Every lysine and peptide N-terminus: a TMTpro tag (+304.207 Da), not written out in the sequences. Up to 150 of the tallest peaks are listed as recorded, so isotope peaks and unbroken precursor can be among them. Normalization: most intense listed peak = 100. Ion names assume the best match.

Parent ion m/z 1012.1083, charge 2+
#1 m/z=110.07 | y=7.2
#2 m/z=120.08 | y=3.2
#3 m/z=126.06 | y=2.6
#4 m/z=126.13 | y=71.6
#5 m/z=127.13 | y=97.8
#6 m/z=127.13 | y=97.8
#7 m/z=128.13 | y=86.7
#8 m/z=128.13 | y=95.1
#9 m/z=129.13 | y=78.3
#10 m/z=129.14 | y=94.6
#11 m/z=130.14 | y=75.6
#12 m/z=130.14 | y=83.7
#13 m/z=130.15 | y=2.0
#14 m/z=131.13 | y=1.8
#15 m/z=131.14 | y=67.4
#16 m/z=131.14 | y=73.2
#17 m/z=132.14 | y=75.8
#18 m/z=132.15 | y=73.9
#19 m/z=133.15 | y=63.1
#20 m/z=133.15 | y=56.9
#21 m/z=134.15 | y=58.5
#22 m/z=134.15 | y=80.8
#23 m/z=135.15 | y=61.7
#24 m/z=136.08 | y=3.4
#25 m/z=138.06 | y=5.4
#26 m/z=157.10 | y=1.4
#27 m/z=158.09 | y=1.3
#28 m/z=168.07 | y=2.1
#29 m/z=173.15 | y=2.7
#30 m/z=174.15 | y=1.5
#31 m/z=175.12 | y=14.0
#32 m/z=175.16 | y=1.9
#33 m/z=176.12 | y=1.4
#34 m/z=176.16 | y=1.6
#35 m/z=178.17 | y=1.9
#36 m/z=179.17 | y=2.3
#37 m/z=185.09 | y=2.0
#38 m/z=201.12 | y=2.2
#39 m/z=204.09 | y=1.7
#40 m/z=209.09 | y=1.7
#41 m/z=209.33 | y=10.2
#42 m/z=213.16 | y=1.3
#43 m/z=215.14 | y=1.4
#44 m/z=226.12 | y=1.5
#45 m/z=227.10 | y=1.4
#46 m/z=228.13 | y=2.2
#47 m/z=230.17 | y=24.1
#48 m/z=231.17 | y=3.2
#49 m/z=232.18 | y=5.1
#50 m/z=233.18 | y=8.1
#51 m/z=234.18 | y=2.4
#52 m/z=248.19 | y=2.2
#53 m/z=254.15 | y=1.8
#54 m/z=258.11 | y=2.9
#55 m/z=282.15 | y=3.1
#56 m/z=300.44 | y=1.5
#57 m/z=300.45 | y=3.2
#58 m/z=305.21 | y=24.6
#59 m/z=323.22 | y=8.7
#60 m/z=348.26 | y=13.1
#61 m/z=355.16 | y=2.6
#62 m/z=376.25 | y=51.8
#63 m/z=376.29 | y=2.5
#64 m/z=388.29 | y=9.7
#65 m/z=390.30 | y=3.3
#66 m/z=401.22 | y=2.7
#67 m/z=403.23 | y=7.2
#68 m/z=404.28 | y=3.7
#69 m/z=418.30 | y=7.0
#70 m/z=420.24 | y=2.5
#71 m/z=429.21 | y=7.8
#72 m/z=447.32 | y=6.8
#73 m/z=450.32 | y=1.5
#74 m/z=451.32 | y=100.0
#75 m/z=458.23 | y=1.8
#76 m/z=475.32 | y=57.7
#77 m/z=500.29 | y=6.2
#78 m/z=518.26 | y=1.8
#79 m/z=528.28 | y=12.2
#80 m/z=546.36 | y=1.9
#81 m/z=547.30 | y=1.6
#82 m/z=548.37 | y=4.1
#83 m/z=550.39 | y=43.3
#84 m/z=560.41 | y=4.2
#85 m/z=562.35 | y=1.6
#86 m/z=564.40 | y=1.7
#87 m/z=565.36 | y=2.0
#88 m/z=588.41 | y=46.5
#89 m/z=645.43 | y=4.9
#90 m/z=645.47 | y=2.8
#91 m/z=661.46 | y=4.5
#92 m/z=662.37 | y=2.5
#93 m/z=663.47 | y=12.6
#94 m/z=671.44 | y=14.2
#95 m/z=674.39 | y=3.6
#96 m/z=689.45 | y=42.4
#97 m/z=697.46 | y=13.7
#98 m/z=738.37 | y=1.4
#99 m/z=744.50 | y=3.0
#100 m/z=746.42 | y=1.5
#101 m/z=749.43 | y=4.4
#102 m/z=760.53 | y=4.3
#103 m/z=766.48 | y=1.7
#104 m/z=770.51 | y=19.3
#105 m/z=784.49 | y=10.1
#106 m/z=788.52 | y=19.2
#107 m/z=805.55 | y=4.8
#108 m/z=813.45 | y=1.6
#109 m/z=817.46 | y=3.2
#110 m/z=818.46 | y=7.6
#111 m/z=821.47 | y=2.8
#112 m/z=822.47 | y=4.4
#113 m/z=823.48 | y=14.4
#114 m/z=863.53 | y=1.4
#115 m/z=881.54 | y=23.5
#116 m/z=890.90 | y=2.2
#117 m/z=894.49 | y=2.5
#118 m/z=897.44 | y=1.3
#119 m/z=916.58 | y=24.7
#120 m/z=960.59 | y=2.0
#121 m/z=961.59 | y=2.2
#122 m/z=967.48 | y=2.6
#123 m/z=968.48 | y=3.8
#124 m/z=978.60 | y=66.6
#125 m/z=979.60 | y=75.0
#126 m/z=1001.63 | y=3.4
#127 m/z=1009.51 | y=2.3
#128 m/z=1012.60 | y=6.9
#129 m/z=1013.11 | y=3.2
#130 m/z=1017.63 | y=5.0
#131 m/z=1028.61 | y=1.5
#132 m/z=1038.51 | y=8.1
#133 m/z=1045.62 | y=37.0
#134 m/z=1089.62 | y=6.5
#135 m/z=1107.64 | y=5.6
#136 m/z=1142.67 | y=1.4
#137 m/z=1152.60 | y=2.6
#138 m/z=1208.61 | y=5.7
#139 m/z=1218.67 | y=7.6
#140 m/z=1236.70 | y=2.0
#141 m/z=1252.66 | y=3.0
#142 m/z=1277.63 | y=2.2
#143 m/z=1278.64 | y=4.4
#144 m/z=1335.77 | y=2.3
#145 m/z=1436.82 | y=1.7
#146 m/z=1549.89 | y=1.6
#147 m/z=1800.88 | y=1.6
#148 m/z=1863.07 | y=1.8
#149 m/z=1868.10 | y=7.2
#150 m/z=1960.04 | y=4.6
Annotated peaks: 120.08 imm(F), 126.13 reporter, 127.13 reporter, 127.13 reporter, 128.13 reporter, 128.13 reporter, 129.13 reporter, 129.14 reporter, 130.14 reporter, 130.14 reporter, 130.15 reporter, 131.13 reporter, 131.14 reporter, 131.14 reporter, 132.14 reporter, 132.15 reporter, 133.15 reporter, 133.15 reporter, 134.15 reporter, 134.15 reporter, 135.15 reporter, 157.10 internal PS-CO, 185.09 internal PS, 201.12 internal TV, 209.09 internal EP-H2O, 213.16 internal VL, 215.14 internal LT, 227.10 internal EP, 228.13 internal VQ, 258.11 internal QE, 282.15 internal PPS, 305.21 tag ion, 348.26 a1+, 355.16 internal QEP, 376.25 b1+, 429.21 internal PPSF, 447.32 a2+, 451.32 y1+, 458.23 internal TVQE, 475.32 b2+, 528.28 internal PPSFV, 550.39 y2+, 560.41 a3+, 588.41 b3+, 661.46 a4+, 671.44 b4-H2O+, 689.45 b4+, 697.46 y3+, 760.53 a5+, 766.48 y4-H2O+, 770.51 b5-H2O+, 784.49 y4+, 788.52 b5+, 863.53 y5-H2O+, 881.54 y5+, 916.58 b6+, 960.59 y6-H2O+, 961.59 y6-H2O+ M+1, 978.60 y6+, 979.60 y6+ M+1, 1017.63 a7+, 1045.62 b7+, 1089.62 y7-H2O+, 1107.64 y7+, 1142.67 b8+, 1218.67 y8-NH3+
Rank 1: AVLTVQEPPSFVK
ID confidence: firm
Modified residues: only the fixed ones | Molecular formula: C82[13C]14H157N17[15N]4O25 | Monoisotopic mass: 2022.2011 Da | Precursor error: +0.5 ppm | Bonds covered: 12 of 12 | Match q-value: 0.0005

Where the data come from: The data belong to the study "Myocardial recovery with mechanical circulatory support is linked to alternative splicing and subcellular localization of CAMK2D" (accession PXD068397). The sample was taken from Homo sapiens. Proteins were cut into peptides with trypsin. MS used: Q Exactive HF-X. Peaks come from MaxQuant's processed lists, in which most multiply charged fragments are given as 1+.